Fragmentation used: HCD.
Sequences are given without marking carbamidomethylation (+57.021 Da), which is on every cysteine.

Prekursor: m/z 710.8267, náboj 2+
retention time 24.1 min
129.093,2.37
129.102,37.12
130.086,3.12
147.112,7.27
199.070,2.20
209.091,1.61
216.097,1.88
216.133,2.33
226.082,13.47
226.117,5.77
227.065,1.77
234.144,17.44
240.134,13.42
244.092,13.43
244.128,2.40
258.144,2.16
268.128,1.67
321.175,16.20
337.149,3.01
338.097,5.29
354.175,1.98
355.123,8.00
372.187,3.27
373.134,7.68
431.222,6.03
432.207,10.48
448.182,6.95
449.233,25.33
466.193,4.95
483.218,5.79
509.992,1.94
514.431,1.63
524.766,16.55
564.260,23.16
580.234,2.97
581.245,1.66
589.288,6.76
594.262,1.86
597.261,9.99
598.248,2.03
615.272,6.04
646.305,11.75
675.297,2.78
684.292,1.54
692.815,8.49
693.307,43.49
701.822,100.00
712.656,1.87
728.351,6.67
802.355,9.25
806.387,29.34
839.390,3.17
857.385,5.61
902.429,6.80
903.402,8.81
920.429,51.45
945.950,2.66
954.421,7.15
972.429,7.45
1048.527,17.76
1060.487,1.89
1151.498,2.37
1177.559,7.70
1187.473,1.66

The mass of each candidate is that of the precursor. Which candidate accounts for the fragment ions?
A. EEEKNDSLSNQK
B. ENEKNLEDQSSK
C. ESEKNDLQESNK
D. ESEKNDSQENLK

Answer: B

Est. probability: 0.99
Fragment matches: y1-H2O = 129.102; y1-NH3 = 130.086; y1 = 147.112; a2 = 216.097; y2-H2O = 216.133; b2-H2O = 226.082; b2-NH3 = 227.065; y2 = 234.144; int. EK-H2O = 240.134; b2 = 244.092; int. EK = 258.144; y3 = 321.175; int. NEK-H2O = 354.175; b3-H2O = 355.123; int. NEK = 372.187; b3 = 373.134; y4-H2O = 431.222; y4-NH3 = 432.207; y4 = 449.233; b4-H2O = 483.218; y9²⁺ = 524.766; y5 = 564.260; y10²⁺ = 589.288; b10²⁺ = 594.262; b5-H2O = 597.261; b5-NH3 = 598.248; b5 = 615.272; y11²⁺ = 646.305; y6-H2O = 675.297; y6 = 693.307; prec-H2O²⁺ = 701.822; b6 = 728.351; y7 = 806.387; b7-H2O = 839.390; b7 = 857.385; y8-H2O = 902.429; y8-NH3 = 903.402; y8 = 920.429; b8-H2O = 954.421; b8 = 972.429; y9 = 1048.527; y10 = 1177.559